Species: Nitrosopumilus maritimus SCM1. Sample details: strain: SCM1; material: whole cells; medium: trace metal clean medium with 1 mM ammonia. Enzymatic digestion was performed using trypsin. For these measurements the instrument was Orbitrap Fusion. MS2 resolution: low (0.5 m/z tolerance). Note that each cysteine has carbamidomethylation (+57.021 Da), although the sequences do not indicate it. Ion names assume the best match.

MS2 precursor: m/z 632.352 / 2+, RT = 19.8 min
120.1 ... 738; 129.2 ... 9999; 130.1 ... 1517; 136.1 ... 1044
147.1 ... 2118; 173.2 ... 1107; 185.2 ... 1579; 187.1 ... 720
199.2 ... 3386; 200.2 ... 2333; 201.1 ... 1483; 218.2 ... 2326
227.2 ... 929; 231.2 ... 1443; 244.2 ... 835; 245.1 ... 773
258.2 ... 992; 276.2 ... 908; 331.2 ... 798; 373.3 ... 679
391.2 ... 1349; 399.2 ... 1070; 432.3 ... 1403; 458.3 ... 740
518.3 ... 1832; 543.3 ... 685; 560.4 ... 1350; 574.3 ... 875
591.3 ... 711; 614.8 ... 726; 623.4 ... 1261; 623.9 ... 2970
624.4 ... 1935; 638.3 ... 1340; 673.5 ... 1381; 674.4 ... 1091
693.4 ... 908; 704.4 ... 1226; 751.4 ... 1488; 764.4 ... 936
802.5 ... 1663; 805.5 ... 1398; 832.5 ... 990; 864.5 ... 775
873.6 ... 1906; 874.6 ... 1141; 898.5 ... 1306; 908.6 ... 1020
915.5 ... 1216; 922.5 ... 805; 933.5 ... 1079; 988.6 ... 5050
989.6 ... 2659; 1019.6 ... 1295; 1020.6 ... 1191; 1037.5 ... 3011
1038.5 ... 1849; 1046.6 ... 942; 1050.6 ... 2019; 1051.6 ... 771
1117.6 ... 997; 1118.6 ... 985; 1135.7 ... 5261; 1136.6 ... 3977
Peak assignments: y1 +K at 147.1, y2 +A at 218.2, y3 +L at 331.2, y4 +T at 432.3, y5 +Q at 560.4, y6 +I at 673.5, y7 +E at 802.5, y8 +A at 873.6, y9 +D at 988.6, y10 +F at 1135.7, b2 +KF at 276.2, b3 +D at 391.2, b5 +AE at 591.3, b6 +I at 704.4, b7 +Q at 832.5, b8 +T at 933.5, b9 +L at 1046.6, b10 +A at 1117.6, y1-H2O at 129.2, y5-NH3 at 543.3, b2-H2O at 258.2, b3-H2O at 373.3, b5-NH3 at 574.3, b8-H2O at 915.5, b8-H2O++ at 458.3, parent-H2O++ at 623.4, immonium F at 120.1, y8 iso1 at 874.6, y9 iso1 at 989.6, y10 iso1 at 1136.6
Top hit: KFDAEIQTLAK, 0.99
Modified residues: none | Formula: C57H94N14O18 | Calculated mass: 1262.6871 Da | Explained intensity: 54% | Backbone bonds with an ion: 10 of 10 | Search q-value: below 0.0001 | Protein's organism: Nitrosopumilus maritimus